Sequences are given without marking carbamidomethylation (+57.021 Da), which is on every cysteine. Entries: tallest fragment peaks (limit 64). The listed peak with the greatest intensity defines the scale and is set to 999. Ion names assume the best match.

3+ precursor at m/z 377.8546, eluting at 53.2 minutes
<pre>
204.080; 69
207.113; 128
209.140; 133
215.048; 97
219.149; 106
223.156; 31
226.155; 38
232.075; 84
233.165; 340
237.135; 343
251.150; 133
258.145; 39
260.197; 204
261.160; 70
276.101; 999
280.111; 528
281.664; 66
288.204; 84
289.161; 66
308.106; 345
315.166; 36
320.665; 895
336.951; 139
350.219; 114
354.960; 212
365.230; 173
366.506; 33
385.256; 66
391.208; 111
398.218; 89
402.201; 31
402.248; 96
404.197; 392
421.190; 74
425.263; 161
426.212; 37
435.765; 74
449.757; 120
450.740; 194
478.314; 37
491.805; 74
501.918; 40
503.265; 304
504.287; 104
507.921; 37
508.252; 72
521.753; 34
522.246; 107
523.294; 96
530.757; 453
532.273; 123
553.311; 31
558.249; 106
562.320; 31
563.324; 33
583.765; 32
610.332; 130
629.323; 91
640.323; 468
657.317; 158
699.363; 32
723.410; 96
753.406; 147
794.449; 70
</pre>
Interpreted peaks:
* 276.101 = y2
* 320.665 = y5(2+)
* 280.111 = internal CF-CO
* 640.323 = y5
* 530.757 = y8(2+)
* 404.197 = y3
* 308.106 = internal CF
* 237.135 = internal HV
* 233.165 = internal FI-CO
* 503.265 = y4
* 450.740 = y7(2+)
* 365.230 = internal HVK
* 753.406 = y6
* 209.140 = internal HV-CO
* 251.150 = internal IH
* 350.219 = internal IHV
* 522.246 = y8-NH3(2+)
* 558.249 = internal CFIH
* 398.218 = internal FIH
* 232.075 = b2
* 421.190 = internal CFI
* 261.160 = internal FI
* 204.080 = a2
* 226.155 = internal KP
* 478.314 = internal IHVK
* 223.156 = internal IH-CO
Best match: ACFIHVKPC
Chance of being right: 99%
Modified residues: only the fixed ones | Formula: C50H78N14O12S2 | Calculated monoisotopic mass: 1130.5365 Da | Cleavages seen: 7 of 8 | Protein match: Transportin-2 (TNPO2, O14787) | Taxon: Homo sapiens | Observed mass: 1130.542 Da

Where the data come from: The material is from Homo sapiens. The sample: run type: fraction series; material: cell lysate tryptic digest; method: 2D SCX-RP UHPLC-MS/MS, long gradients; fraction: SCX 100 mM salt step. Tandem mass spectra were obtained by HCD.